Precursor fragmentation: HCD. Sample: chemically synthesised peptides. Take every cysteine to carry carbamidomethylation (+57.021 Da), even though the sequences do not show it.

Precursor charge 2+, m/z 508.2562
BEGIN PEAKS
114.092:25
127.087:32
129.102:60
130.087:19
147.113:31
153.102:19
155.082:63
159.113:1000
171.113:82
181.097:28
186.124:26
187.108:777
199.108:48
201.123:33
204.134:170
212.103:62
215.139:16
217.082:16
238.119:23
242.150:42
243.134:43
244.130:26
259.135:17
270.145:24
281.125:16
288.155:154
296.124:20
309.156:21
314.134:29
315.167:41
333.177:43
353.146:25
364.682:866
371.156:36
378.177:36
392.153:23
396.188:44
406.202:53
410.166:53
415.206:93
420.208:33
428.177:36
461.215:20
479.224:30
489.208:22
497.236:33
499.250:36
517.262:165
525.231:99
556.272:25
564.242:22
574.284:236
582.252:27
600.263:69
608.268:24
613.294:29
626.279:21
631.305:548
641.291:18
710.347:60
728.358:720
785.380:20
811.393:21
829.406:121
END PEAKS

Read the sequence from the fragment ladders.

The precursor ion at m/z 508.2562 carries charge 2+, so its neutral mass is 1014.498 Da.

The y-ion series, read from the C-terminus, with a start of 19.018 (water plus a proton):
y1 147.113: +128.095 = K
y2 204.134: +57.021 = G
y3 333.177: +129.043 = E
y4 420.208: +87.031 = S
y5 517.262: +97.054 = P
y6 574.284: +57.022 = G
y7 631.305: +57.021 = G
y8 728.358: +97.053 = P
y9 829.406: +101.048 = T
From the last y ion to the intact peptide (MH+): 186.10 = a gap that may be W, or S + V (this step gives no order)

Stepping through the b ions from the N-terminus, beginning from a proton (1.007):
b2 187.108: +186.101 = a gap that may be S + V (this step gives no order)
b3 288.155: +101.047 = T
b 499.250: +211.095 = a gap that may be N + P (this step gives no order)

From these steps alone: <gap 186.101>TPGGPSEGK.

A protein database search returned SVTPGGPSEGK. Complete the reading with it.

186.101 Da is SV, whose residues add up to 186.100.
Whole peptide: calculated 1014.498 Da, measured 1014.498.

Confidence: very high
Fragment annotation:
| m/z | ion |
|---|---|
| 159.11 | a2 |
| 364.68 | y8²⁺ |
| 187.11 | b2 |
| 728.36 | y8 |
| 631.31 | y7 |
| 574.28 | y6 |
| 204.13 | y2 |
| 517.26 | y5 |
| 288.16 | b3 |
| 829.41 | y9 |
| 525.23 | internal PGGPSE |
| 415.21 | y9²⁺ |
| 171.11 | internal TP-CO |
| 155.08 | internal PG |
| 212.10 | internal PGG |
| 710.35 | y8-H2O |
| 129.10 | y1-H2O |
| 406.20 | y9-H2O²⁺ |
| 199.11 | internal TP |
| 396.19 | internal PGGPS |
| 333.18 | y3 |
| 315.17 | y3-H2O |
| 499.25 | b6 |
| 371.16 | internal GPSE |
| 201.12 | internal VT |
| 420.21 | y4 |
| 127.09 | internal PG-CO |
| 147.11 | y1 |
| 314.13 | internal PSE |
| 613.29 | y7-H2O |
| 181.10 | internal TP-H2O |
| 186.12 | y2-H2O |
| 556.27 | y6-H2O |
| 270.15 | b3-H2O |
| 811.39 | y9-H2O |
| 309.16 | internal PGGP |
| 296.12 | internal PSE-H2O |
| 130.09 | y1-NH3 |
| 259.14 | y5²⁺ |
| 217.08 | internal SE |